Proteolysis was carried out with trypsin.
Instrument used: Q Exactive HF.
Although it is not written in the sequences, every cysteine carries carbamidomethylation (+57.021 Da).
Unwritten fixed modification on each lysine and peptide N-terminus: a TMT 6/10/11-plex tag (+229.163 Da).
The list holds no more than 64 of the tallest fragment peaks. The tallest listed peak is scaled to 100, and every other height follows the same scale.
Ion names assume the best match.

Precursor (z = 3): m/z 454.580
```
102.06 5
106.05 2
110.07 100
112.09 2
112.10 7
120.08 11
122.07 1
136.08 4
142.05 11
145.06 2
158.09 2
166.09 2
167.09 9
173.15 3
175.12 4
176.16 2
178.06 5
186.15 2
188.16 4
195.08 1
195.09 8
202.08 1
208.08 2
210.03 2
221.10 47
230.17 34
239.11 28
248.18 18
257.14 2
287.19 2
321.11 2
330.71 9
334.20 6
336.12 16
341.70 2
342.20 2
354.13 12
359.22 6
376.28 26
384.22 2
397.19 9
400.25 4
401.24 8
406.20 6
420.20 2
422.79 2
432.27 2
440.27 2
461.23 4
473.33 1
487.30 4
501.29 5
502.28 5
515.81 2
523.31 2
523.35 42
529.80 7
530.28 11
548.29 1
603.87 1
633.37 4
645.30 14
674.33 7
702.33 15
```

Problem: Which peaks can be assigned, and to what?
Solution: immonium H = 110.07; y2 = 523.35; intact tag = 230.17; y1 = 376.28; b5 = 702.33; b4 = 645.30; b3 = 530.28; immonium F = 120.08; y3(2+) = 330.71; GH-CO internal = 167.09; b2 = 401.24; GH internal = 195.09; a5 = 674.33; y4(2+) = 359.22; a3 = 502.28; immonium E = 102.06; b1 = 287.19; b6(2+) = 420.20

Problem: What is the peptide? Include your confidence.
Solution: GNEN(deam)GHFK - 0.99

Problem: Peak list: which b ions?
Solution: b1, b2, b3, b4, b5 and b6.